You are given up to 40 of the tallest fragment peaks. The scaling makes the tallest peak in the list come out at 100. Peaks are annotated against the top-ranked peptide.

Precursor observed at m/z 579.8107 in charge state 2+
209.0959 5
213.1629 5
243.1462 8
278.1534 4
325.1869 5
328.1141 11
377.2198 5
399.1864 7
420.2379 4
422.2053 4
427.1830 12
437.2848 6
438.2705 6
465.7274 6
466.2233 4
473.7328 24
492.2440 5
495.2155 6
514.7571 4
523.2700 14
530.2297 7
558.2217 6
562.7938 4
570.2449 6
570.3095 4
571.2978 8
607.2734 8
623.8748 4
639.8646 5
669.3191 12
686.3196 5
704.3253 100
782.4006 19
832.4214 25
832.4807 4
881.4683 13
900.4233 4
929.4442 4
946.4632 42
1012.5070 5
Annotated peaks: 243.1462 (NK internal), 278.1534 (y2), 325.1869 (b6-H2O++), 328.1141 (PDD internal), 377.2198 (y3), 427.1830 (PDDV internal), 437.2848 (b4-H2O), 438.2705 (b4-NH3), 473.7328 (y8++), 492.2440 (y4), 514.7571 (y9-NH3++), 523.2700 (y9++), 558.2217 (PDDVM internal), 571.2978 (p-NH3++), 607.2734 (y5), 686.3196 (y6-H2O), 704.3253 (y6), 782.4006 (b7), 832.4214 (y7), 881.4683 (b8), 929.4442 (y8-NH3), 946.4632 (y8), 1012.5070 (b9)
Peptide: LVNKPDDVMK
Conf.: high
PTMs: none
Precursor error: -4.0 ppm
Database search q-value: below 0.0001
Stretches of unproven order: none

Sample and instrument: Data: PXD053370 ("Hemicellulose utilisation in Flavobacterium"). The sample originates from Flavobacterium sp. F52. Conditions of this sample: material: whole cells; medium: minimal A medium with glucose. Protein digestion was performed with trypsin. MS/MS acquired on Orbitrap Fusion.